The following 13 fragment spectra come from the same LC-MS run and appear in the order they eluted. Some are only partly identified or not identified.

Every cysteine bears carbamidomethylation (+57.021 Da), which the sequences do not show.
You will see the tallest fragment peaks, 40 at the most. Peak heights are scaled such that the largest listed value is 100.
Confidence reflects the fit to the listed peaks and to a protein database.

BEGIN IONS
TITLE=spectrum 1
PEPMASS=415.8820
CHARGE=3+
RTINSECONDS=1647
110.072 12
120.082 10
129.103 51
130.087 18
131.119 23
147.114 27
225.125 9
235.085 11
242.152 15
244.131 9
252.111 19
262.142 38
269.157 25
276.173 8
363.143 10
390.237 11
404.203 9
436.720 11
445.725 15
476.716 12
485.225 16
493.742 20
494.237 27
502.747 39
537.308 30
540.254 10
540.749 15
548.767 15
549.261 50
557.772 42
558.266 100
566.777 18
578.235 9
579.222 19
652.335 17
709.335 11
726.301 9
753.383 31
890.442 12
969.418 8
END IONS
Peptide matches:
1. LQNHTDFKDK (0.99)
Mods: none
Chemical formula: C54H84N16O18
Explained intensity: 74%
Bonds covered: 9 of 9
Species: Homo sapiens
Explained peaks: Imm-H (110.072); Imm-F (120.082); y_1-H2O (129.103); y_1-NH3 (130.087); y_1 (147.114); b_2-NH3 (225.125); b_2 (242.152); y_2-H2O (244.131); internal-NH (252.111); y_2 (262.142); y_4^2+ (269.157); internal-FK (276.173); y_3 (390.237); y_7-H2O^2+ (436.720); y_7^2+ (445.725); y_8-H2O^2+ (493.742); y_8-NH3^2+ (494.237); y_8^2+ (502.747); y_4 (537.308); y_9-H2O^2+ (557.772); y_9-NH3^2+ (558.266); y_9^2+ (566.777); y_5 (652.335); b_6 (709.335); y_6 (753.383); y_7 (890.442)

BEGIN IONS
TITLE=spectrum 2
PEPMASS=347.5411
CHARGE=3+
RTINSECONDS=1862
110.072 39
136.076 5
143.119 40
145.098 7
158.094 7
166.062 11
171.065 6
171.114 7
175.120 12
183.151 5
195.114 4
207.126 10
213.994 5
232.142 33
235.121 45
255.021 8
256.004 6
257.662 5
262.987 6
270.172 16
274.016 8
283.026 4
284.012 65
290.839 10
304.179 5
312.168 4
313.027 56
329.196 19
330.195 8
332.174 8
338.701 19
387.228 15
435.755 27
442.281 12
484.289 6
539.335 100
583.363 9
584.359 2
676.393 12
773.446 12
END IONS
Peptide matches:
1. GLPPHPLGPR (0.99)
Mods: none
Chemical formula: C48H77N15O11
Explained intensity: 61%
Bonds covered: 7 of 9
Species: Homo sapiens
Explained peaks: Imm-H (110.072); a_2 (143.119); y_1-NH3 (158.094); b_2 (171.114); y_1 (175.120); internal-PP (195.114); internal-PH-CO (207.126); internal-PH (235.121); y_5^2+ (270.172); y_8^3+ (290.839); y_3-NH3 (312.168); y_3 (329.196); internal-PPH (332.174); y_6^2+ (338.701); y_7^2+ (387.228); y_8^2+ (435.755); y_4 (442.281); y_5 (539.335); y_6 (676.393); y_7 (773.446)

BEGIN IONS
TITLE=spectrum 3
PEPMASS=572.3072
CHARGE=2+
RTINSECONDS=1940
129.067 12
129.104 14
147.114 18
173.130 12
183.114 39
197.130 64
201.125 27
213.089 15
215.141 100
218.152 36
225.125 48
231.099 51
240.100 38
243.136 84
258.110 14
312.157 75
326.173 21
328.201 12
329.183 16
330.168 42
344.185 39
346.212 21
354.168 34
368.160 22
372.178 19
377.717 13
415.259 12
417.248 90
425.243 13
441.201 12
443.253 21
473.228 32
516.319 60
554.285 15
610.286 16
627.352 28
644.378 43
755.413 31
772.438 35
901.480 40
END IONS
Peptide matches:
1. ELEQQVAQAK (0.99)
Mods: none
Chemical formula: C48H82N14O18
Explained intensity: 65%
Bonds covered: 8 of 9
Species: Homo sapiens
Explained peaks: y_1-H2O (129.104); y_1 (147.114); y_2-NH3 (201.125); a_2 (215.141); y_2 (218.152); b_2-H2O (225.125); internal-EQ-H2O (240.100); b_2 (243.136); internal-EQ (258.110); y_3-H2O (328.201); y_3-NH3 (329.183); a_3 (344.185); y_3 (346.212); b_3-H2O (354.168); b_3 (372.178); y_4 (417.248); y_5 (516.319); b_5-H2O (610.286); y_6-NH3 (627.352); y_6 (644.378); y_7-NH3 (755.413); y_7 (772.438); y_8 (901.480)

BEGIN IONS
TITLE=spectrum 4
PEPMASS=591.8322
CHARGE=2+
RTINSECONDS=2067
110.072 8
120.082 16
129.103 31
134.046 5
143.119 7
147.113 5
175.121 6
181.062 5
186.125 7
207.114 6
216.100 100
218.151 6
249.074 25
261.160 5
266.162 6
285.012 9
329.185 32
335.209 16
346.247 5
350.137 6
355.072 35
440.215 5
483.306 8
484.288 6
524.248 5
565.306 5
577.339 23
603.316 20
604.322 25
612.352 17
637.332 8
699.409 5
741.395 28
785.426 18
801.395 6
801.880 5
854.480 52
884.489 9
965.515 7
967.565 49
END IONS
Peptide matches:
1. SQILEEHKAK (0.99)
Mods: none
Chemical formula: C51H87N15O17
Explained intensity: 57%
Bonds covered: 8 of 9
Species: Homo sapiens
Explained peaks: Imm-H (110.072); y_1-H2O (129.103); y_1 (147.113); b_2 (216.100); y_2 (218.151); internal-HK (266.162); b_3 (329.185); y_3 (346.247); y_4 (483.306); y_8^2+ (484.288); internal-EEHK (524.248); y_5 (612.352); y_6 (741.395); y_7 (854.480); b_8 (965.515); y_8 (967.565)

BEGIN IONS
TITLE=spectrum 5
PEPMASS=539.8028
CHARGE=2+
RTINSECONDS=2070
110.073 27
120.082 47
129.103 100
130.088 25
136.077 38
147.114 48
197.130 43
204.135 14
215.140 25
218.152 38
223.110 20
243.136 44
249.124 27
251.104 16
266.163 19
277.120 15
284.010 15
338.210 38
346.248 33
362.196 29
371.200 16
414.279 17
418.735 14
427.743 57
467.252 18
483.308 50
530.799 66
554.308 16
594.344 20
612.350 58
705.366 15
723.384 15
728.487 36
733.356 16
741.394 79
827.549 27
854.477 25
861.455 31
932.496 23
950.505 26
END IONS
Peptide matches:
1. (-17.03)-QILEEHKAK (0.99)
Mods: cyclisation to pyroglutamate on the N-terminus
Chemical formula: C48H79N13O15
Explained intensity: 76%
Bonds covered: 7 of 8
Species: Homo sapiens
Explained peaks: Imm-H (110.073); y_1-H2O (129.103); y_1-NH3 (130.088); y_1 (147.114); a_2 (197.130); internal-LE-CO (215.140); y_2 (218.152); internal-LE (243.136); internal-HK (266.163); b_3 (338.210); y_3 (346.248); y_6-H2O^2+ (362.196); y_6^2+ (371.200); y_7-H2O^2+ (418.735); y_7^2+ (427.743); b_4 (467.252); y_4 (483.308); precursor-H2O^2+ (530.799); y_5-H2O (594.344); y_5 (612.350); a_6 (705.366); y_6-H2O (723.384); b_6 (733.356); y_6 (741.394); y_7 (854.477); b_7 (861.455); b_8 (932.496)

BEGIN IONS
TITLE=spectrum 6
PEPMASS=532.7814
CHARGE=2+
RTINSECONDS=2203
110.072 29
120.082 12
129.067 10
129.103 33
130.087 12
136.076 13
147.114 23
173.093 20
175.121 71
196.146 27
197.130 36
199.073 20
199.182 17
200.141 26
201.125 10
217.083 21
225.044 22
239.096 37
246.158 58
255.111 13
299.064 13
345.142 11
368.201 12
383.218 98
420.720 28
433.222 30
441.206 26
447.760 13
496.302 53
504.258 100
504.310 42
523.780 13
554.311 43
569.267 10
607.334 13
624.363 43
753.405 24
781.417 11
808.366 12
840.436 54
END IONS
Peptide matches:
1. (-17.03)-QISEQIHAR (0.99)
Mods: cyclisation to pyroglutamate on the N-terminus
Chemical formula: C45H73N15O15
Explained intensity: 54%
Bonds covered: 7 of 8
Species: Homo sapiens
Explained peaks: Imm-H (110.072); y_1 (175.121); a_2 (197.130); internal-SE-H2O (199.073); internal-IS (201.125); internal-SE (217.083); y_2 (246.158); internal-SEQ (345.142); y_6-H2O^2+ (368.201); y_3 (383.218); y_7^2+ (420.720); b_4 (441.206); y_4 (496.302); precursor-H2O^2+ (523.780); b_5 (569.267); y_5-NH3 (607.334); y_5 (624.363); y_6 (753.405); y_7 (840.436)

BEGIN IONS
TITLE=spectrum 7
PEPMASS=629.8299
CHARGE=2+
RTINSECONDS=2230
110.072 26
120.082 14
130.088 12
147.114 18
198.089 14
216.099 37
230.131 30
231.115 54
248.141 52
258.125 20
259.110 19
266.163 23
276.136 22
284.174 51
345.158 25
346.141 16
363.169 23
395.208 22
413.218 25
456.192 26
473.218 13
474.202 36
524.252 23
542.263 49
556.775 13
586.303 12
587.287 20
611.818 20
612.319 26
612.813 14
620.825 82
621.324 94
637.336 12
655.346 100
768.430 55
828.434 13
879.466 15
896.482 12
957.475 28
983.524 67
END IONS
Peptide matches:
1. QFSQILEEHK (0.99)
Mods: none
Chemical formula: C56H87N15O18
Explained intensity: 86%
Bonds covered: 8 of 9
Species: Homo sapiens
Explained peaks: Imm-H (110.072); Imm-F (120.082); y_1-NH3 (130.088); y_1 (147.114); internal-SQ-H2O (198.089); internal-SQ (216.099); a_2 (248.141); b_2-H2O (258.125); b_2-NH3 (259.110); y_2-H2O (266.163); b_2 (276.136); y_2 (284.174); b_3-H2O (345.158); b_3-NH3 (346.141); b_3 (363.169); y_3-H2O (395.208); y_3 (413.218); b_4-H2O (473.218); b_4-NH3 (474.202); y_4-H2O (524.252); y_4 (542.263); b_9^2+ (556.775); b_5-H2O (586.303); b_5-NH3 (587.287); precursor-H2O^2+ (620.825); precursor-H2O^2+ iso1 (621.324); y_5-H2O (637.336); y_5 (655.346); y_6 (768.430); b_7-H2O (828.434); y_7-NH3 (879.466); y_7 (896.482); b_8-H2O (957.475); y_8 (983.524)

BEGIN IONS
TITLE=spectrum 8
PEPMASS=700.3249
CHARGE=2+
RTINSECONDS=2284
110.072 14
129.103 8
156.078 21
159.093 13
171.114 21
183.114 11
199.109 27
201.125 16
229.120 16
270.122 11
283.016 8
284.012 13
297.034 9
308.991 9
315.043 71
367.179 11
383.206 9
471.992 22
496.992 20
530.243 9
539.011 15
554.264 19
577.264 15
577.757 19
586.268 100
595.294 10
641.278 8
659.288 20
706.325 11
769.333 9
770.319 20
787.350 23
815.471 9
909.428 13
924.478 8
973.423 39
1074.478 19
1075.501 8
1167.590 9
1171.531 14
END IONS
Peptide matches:
1. LDPTWQEM(+15.99)LNH (0.99)
Mods: oxidation on M8
Chemical formula: C61H90N16O20S
Explained intensity: 64%
Bonds covered: 9 of 10
Species: Homo sapiens
Explained peaks: Imm-H (110.072); y_1 (156.078); Imm-W (159.093); internal-PT-CO (171.114); internal-PT (199.109); a_2 (201.125); b_2 (229.120); y_2 (270.122); y_3 (383.206); y_4 (530.243); y_9-H2O^2+ (577.264); y_9-NH3^2+ (577.757); y_9^2+ (586.268); b_5-H2O (595.294); y_5-H2O (641.278); y_5 (659.288); y_6-H2O (769.333); y_6-NH3 (770.319); y_6 (787.350); y_7-CH4SO (909.428); y_7 (973.423); y_8 (1074.478); y_9 (1171.531)

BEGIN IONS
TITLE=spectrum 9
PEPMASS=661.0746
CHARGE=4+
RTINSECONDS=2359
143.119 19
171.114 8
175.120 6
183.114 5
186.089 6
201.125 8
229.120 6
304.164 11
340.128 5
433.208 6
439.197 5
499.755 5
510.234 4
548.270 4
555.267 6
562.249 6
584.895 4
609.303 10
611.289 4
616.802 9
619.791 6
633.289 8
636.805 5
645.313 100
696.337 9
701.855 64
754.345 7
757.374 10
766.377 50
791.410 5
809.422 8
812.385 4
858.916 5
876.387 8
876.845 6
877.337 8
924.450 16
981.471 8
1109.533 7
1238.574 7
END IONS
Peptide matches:
1. GLSDHVSLDGQELGTRSGGRRGSDGGA (0.90)
Mods: none
Chemical formula: C104H173N39O42
Explained intensity: 29%
Bonds covered: 9 of 26
Species: Homo sapiens
Explained peaks: a_2 (143.119); b_2 (171.114); y_3-H2O (186.089); internal-SDH (340.128); internal-SDHV (439.197); b_5 (510.234); b_11^2+ (555.267); b_6 (609.303); b_12^2+ (619.791); b_7 (696.337); y_8-H2O (757.374); b_8-H2O (791.410); b_8 (809.422); b_9 (924.450); b_10 (981.471); b_11 (1109.533); b_12 (1238.574)

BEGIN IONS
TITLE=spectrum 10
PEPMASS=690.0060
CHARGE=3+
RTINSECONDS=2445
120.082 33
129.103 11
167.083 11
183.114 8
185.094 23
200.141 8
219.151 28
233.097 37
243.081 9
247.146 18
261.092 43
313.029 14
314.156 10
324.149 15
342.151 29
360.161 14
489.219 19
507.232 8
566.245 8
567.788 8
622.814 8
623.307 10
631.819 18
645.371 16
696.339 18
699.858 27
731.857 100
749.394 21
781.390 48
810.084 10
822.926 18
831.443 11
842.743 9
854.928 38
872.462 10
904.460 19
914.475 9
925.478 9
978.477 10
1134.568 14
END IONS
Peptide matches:
1. EMVFVAEQGVM(+15.99)ADKNRLD (0.99)
Mods: oxidation on M11
Chemical formula: C87H142N24O30S2
Explained intensity: 82%
Bonds covered: 10 of 17
Species: Homo sapiens
Explained peaks: Imm-F (120.082); internal-VF-CO (219.151); a_2 (233.097); b_2-H2O (243.081); internal-VF (247.146); b_2 (261.092); b_3-H2O (342.151); b_3 (360.161); b_4-H2O (489.219); b_4 (507.232); y_10^2+ (567.788); y_11-H2O^2+ (622.814); y_11-NH3^2+ (623.307); y_11^2+ (631.819); y_5 (645.371); y_12^2+ (696.339); y_13-CH4SO^2+ (699.858); y_13^2+ (731.857); y_14-CH4SO^2+ (749.394); y_14^2+ (781.390); y_15-CH4SO^2+ (822.926); y_7 (831.443); y_15^2+ (854.928); y_16-CH4SO^2+ (872.462); y_16^2+ (904.460); y_8-CH4SO (914.475); y_8 (978.477); y_10 (1134.568)

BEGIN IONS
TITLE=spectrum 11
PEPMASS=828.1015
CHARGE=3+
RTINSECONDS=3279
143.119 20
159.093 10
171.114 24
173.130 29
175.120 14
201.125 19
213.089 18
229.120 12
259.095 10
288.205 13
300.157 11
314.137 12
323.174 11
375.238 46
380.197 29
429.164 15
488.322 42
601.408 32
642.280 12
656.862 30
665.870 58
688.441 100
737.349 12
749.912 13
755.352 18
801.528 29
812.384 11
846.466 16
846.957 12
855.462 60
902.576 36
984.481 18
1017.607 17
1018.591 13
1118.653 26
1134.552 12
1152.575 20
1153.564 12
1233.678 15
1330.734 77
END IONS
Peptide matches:
1. GLEEGSSLGPGPAPDTDTLSLLSLR (0.99)
Mods: none
Chemical formula: C106H176N28O40
Explained intensity: 89%
Bonds covered: 16 of 24
Species: Homo sapiens
Explained peaks: a_2 (143.119); b_2 (171.114); internal-SL-CO (173.130); y_1 (175.120); internal-SL (201.125); internal-PD (213.089); internal-EE (259.095); y_2 (288.205); b_3 (300.157); internal-PDT (314.137); internal-PGPA (323.174); y_3 (375.238); internal-PDTD (429.164); y_4 (488.322); y_5 (601.408); b_7-H2O (642.280); y_12-H2O^2+ (656.862); y_12^2+ (665.870); y_6 (688.441); y_14^2+ (749.912); y_7 (801.528); b_9-H2O (812.384); y_17-H2O^2+ (846.466); y_17-NH3^2+ (846.957); y_17^2+ (855.462); y_8 (902.576); b_11 (984.481); y_9 (1017.607); y_10 (1118.653); b_13-H2O (1134.552); b_13 (1152.575); y_11 (1233.678); y_12 (1330.734)

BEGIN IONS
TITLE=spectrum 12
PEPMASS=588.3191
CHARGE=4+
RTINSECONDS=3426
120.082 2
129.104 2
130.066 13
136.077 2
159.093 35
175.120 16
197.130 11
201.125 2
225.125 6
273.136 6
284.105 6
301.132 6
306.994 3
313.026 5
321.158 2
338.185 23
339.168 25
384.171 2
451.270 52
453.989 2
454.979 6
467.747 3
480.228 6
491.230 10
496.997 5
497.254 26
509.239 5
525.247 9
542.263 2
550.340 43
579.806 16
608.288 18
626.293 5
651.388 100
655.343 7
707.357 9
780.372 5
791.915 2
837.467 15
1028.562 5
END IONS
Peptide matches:
1. SAFLSKRNPRQIN(+0.98)WTVLYR (0.25)
2. SAFLSKRNPRQ(+0.98)INWTVLYR (0.25)
3. SAFLSKRN(+0.98)PRQINWTVLYR (0.20)
4. SAFLSKRNPRQINWTVLYR as its M+1 isotope (0.20)
Species: Homo sapiens
Explained peaks for the first candidate: Imm-F (120.082); Imm-Y (136.077); Imm-W (159.093); y_1 (175.120); internal-LS (201.125); y_2-NH3 (321.158); y_2 (338.185); y_3 (451.270); y_7-H2O^2+ (467.747); y_4 (550.340); y_5 (651.388); y_6 (837.467)

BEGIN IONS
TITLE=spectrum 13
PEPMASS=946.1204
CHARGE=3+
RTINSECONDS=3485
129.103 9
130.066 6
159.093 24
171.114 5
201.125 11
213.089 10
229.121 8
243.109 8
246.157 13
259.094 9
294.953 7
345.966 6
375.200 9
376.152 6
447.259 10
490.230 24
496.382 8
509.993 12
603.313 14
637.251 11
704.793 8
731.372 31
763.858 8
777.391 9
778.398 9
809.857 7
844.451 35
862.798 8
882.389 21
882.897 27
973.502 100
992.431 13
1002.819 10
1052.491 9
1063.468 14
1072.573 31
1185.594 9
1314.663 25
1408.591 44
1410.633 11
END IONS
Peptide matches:
1. EELEHLNQASEEINQVELQLDEAR (0.90)
Mods: none
Chemical formula: C118H190N34O47
Explained intensity: 54%
Bonds covered: 10 of 23
Species: Homo sapiens
Explained peaks: internal-VE-CO (201.125); internal-VE (229.121); internal-NQ (243.109); y_2 (246.157); b_2 (259.094); y_3 (375.200); y_4 (490.230); y_5 (603.313); y_6 (731.372); y_7 (844.451); b_15^2+ (882.897); y_8 (973.502); y_9 (1072.573); y_11 (1314.663)

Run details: Biological source: Homo sapiens. MS/MS fragmentation: HCD.